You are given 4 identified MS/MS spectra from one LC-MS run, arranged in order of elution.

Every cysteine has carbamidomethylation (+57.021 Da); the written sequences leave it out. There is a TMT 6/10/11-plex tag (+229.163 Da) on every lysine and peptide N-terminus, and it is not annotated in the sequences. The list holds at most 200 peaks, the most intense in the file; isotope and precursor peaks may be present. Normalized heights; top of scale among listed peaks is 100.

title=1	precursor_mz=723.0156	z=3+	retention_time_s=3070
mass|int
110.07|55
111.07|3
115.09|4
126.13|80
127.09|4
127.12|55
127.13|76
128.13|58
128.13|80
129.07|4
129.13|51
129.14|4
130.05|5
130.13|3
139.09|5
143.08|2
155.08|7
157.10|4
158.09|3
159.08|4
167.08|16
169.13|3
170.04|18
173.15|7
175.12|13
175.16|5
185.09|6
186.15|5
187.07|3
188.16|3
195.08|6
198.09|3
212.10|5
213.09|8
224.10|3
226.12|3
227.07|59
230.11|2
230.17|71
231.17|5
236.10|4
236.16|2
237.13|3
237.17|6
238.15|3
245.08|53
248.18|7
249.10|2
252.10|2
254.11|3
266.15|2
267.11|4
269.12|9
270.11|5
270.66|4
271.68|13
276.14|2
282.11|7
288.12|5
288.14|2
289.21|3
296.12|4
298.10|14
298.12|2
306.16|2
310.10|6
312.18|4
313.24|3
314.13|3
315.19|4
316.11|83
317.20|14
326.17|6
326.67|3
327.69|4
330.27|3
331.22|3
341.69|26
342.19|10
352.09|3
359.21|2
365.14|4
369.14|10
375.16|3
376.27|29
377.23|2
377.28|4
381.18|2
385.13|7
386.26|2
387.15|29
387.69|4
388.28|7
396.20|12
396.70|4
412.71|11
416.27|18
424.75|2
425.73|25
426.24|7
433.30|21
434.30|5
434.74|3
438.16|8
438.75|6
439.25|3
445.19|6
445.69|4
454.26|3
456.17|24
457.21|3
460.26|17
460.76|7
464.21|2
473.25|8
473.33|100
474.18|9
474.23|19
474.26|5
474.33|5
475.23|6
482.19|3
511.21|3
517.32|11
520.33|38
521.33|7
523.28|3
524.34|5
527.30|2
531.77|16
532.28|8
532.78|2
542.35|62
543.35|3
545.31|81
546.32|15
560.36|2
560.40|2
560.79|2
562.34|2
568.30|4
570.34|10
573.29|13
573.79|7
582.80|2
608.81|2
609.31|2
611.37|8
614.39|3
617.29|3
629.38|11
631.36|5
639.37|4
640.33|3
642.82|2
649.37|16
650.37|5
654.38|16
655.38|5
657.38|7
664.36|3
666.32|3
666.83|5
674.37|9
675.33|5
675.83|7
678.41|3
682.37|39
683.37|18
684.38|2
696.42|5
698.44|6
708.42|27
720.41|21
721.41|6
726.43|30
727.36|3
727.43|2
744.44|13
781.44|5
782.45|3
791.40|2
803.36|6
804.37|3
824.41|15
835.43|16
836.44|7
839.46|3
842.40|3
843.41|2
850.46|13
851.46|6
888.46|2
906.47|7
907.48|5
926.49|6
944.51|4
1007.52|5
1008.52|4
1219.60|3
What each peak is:
110.07: imm H
111.07: imm H iso1
126.13: reporter ion
127.12: reporter ion
127.13: reporter ion
128.13: reporter ion
128.13: reporter ion
129.13: reporter ion
129.14: reporter ion
130.13: reporter ion
230.17: tag ion
231.17: tag ion iso1
270.11: DTA-H2O internal
288.12: DTA internal
289.21: a1
296.12: PDT-H2O internal
298.10: DAE-H2O internal
314.13: PDT internal
316.11: DAE internal
317.20: b1
341.69: b4^2
342.19: b4^2 iso1
376.27: y1
377.28: y1 iso1
387.15: ADAE internal
388.28: a2
416.27: b2
425.73: b6-H3PO4^2
426.24: b6-H3PO4^2 iso1
433.30: y2
434.30: y2 iso1
474.26: b7-H3PO4^2
517.32: a3
520.33: y3
521.33: y3 iso1
527.30: b3-H2O
531.77: b8-H3PO4^2
532.28: b8-H3PO4^2 iso1
532.78: b8-H3PO4^2 iso2
545.31: b3
546.32: b3 iso1
631.36: y4-H2O
649.37: y4
650.37: y4 iso1
654.38: a4
655.38: a4 iso1
664.36: b4-H2O
675.33: b11-H3PO4^2
675.83: b11-H3PO4^2 iso1
682.37: b4
683.37: b4 iso1
684.38: b4 iso2
720.41: y5
721.41: y5 iso1
781.44: b5
782.45: b5 iso1
835.43: y6
836.44: y6 iso1
850.46: b6-H3PO4
851.46: b6-H3PO4 iso1
888.46: y7-H2O
906.47: y7
907.48: y7 iso1
1007.52: y8
1008.52: y8 iso1
1219.60: y10
Candidate: SVEHVS[Phospho]PDTADAESGK
Reliability: 99%
Theoretical neutral mass: 2166.0248 Da | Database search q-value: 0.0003 | Order not fixed by the main ion series: P7-D8

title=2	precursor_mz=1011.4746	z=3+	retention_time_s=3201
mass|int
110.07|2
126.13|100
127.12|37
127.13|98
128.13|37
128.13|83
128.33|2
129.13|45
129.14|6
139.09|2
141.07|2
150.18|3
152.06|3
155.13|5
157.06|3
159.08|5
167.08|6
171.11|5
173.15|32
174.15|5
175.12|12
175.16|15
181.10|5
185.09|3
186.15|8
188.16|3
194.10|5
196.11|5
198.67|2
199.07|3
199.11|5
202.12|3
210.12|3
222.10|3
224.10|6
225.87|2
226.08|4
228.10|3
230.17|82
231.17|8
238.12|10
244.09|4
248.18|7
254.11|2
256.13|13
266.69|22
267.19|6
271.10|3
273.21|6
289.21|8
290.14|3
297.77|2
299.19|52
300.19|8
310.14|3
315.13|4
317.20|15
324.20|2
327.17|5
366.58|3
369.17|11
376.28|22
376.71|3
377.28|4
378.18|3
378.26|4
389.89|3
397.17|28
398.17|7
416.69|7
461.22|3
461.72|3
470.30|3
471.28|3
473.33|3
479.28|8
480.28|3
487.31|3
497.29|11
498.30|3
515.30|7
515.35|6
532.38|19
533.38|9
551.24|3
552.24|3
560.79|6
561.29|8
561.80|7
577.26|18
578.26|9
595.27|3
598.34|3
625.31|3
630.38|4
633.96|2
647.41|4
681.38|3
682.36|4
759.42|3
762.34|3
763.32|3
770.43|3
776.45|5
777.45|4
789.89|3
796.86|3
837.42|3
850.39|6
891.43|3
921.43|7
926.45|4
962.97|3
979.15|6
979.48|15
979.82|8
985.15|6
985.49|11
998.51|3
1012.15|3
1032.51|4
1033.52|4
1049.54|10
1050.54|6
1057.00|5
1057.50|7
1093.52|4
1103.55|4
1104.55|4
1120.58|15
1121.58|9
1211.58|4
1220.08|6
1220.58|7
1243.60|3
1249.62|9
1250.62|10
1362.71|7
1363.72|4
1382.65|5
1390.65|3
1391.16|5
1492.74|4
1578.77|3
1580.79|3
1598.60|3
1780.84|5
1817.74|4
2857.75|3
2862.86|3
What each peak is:
126.13: reporter ion
127.12: reporter ion
127.13: reporter ion
128.13: reporter ion
128.13: reporter ion
129.13: reporter ion
129.14: reporter ion
230.17: tag ion
231.17: tag ion iso1
238.12: PSA-H2O internal
256.13: PSA internal
266.69: y2^2
267.19: y2^2 iso1
324.20: y3^2
327.17: PSAA internal
369.17: a1
376.28: y1
377.28: y1 iso1
397.17: b1
398.17: b1 iso1
497.29: b3-H3PO4
498.30: b3-H3PO4 iso1
515.35: y2-NH3
532.38: y2
533.38: y2 iso1
560.79: y8^2
577.26: b3-H2O
578.26: b3-H2O iso1
595.27: b3
625.31: y9^2
630.38: y3-NH3
647.41: y3
681.38: b5-H3PO4
759.42: y4-NH3
776.45: y4
777.45: y4 iso1
789.89: y12^2
850.39: b6
921.43: b7
1032.51: y7-NH3
1049.54: y7
1050.54: y7 iso1
1103.55: y8-NH3
1104.55: y8-NH3 iso1
1120.58: y8
1121.58: y8 iso1
1249.62: y9
1250.62: y9 iso1
1362.71: y10
1363.72: y10 iso1
1578.77: y12
Candidate: S[Phospho]PTPSAASSSASNSELEAGSEEDRK
Reliability: 95%
Theoretical neutral mass: 3031.4025 Da | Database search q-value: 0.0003 | Order not fixed by the main ion series: P2-T3, P4-A6, S8-N13, S14-E15, G19-E21

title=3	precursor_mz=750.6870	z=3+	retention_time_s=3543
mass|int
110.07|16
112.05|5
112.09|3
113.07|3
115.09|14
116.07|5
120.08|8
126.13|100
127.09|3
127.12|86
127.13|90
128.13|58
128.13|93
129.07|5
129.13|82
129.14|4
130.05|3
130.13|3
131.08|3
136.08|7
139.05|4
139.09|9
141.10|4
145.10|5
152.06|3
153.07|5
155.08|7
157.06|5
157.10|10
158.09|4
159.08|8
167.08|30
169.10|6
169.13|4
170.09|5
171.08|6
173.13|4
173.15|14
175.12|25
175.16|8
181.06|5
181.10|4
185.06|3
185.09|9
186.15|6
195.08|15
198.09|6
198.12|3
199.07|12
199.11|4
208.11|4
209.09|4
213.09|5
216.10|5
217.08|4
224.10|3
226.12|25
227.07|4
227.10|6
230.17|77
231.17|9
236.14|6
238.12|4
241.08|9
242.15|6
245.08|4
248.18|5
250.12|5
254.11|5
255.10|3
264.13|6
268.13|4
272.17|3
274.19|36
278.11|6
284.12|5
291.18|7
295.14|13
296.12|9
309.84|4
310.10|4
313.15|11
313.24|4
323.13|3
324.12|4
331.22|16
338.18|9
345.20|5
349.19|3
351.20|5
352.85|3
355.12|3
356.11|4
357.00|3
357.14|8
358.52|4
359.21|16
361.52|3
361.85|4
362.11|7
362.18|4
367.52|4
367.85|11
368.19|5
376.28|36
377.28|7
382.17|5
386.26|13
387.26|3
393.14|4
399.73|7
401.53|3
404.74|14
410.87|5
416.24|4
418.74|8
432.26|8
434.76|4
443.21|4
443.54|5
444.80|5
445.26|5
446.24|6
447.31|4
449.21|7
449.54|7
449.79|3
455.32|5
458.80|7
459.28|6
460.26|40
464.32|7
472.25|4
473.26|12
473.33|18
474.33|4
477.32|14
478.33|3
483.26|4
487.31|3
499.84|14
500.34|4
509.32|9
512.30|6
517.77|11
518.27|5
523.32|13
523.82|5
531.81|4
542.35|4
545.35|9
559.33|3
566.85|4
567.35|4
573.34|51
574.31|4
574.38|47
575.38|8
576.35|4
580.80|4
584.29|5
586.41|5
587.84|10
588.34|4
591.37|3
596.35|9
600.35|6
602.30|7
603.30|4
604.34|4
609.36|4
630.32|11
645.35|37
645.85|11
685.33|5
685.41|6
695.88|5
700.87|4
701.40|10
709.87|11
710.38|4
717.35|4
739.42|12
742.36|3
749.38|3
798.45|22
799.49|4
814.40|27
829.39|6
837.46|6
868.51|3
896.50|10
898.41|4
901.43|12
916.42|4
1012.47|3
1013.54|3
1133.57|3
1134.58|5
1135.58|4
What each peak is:
112.09: imm R-NH3
126.13: reporter ion
127.12: reporter ion
127.13: reporter ion
128.13: reporter ion
128.13: reporter ion
129.13: reporter ion
129.14: reporter ion
130.13: reporter ion
158.09: y1-NH3
175.12: y1
230.17: tag ion
231.17: tag ion iso1
274.19: y2
295.14: QSP-H2O internal
313.15: QSP internal
331.22: b1
357.14: PSGD internal
362.11: PS[Phospho]P internal
432.26: a2
460.26: b2
545.35: a3
573.34: b3
630.32: y6
717.35: y7
739.42: b5-H3PO4
814.40: y8
901.43: y9
1012.47: y10-NH3
Candidate: TELPS[Phospho]PESAQSPSPSGDVR
Reliability: 95%
Theoretical neutral mass: 2249.0416 Da | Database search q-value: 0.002 | Order not fixed by the main ion series: P4-Q10, P14-D17

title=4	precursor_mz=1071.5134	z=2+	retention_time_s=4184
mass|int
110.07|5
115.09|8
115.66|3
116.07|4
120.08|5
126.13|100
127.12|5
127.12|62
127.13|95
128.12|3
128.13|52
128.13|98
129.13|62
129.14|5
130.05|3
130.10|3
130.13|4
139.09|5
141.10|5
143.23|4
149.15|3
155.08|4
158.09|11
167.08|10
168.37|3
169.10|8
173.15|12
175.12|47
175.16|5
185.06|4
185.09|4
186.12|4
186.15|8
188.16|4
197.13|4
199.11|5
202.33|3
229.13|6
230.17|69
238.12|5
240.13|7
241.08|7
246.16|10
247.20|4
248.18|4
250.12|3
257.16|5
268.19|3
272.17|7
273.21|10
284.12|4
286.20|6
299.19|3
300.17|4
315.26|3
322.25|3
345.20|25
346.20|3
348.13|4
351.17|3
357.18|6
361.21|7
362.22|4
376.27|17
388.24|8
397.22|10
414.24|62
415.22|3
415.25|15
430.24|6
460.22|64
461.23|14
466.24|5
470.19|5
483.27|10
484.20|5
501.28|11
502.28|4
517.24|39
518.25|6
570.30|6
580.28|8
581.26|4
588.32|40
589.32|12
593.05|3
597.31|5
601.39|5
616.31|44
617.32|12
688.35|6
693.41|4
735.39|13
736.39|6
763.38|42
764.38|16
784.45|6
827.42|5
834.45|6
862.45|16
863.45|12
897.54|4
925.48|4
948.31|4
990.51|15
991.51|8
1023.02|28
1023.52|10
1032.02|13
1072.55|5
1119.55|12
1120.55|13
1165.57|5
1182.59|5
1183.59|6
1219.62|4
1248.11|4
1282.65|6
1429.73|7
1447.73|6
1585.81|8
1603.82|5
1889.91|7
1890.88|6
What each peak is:
120.08: imm F
126.13: reporter ion
127.12: reporter ion
127.12: reporter ion
127.13: reporter ion
128.12: reporter ion
128.13: reporter ion
128.13: reporter ion
129.13: reporter ion
129.14: reporter ion
130.13: reporter ion
141.10: PA-CO internal
158.09: y1-NH3
169.10: PA internal
175.12: y1
229.13: y2-NH3
230.17: tag ion
240.13: PAA internal
246.16: y2
300.17: y3-NH3
345.20: b1
357.18: VQE internal
397.22: y4-NH3
414.24: y4
415.25: y4 iso1
460.22: b2
461.23: b2 iso1
483.27: y5-H3PO4
517.24: b3
518.25: b3 iso1
588.32: a4
589.32: a4 iso1
597.31: y6-H3PO4
616.31: b4
617.32: b4 iso1
735.39: a5
736.39: a5 iso1
763.38: b5
764.38: b5 iso1
834.45: a6
862.45: b6
863.45: b6 iso1
925.48: y9-H3PO4
990.51: b7
991.51: b7 iso1
1119.55: b8
1120.55: b8 iso1
1182.59: y11-H3PO4
1183.59: y11-H3PO4 iso1
1447.73: b11
Candidate: DDGVFVQEVTQNS[Phospho]PAAR
Reliability: 85%
Close rivals: something unlisted (prob. 15%)
Theoretical neutral mass: 2140.9993 Da | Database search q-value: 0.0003 | Order not fixed by the main ion series: V9-Q11, N12-S13, P14-A15

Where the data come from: Sampled organism(s): Homo sapiens. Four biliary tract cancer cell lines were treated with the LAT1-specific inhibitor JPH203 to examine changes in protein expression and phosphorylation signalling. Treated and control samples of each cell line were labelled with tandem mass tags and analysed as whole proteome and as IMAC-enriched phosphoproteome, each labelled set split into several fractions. Sample conditions: strain: HuCCT1; material: biliary tract cancer cells; extract: IMAC phosphopeptide enrichment. Proteins were proteolysed with trypsin. The mass spectrometer used for acquisition was Q Exactive.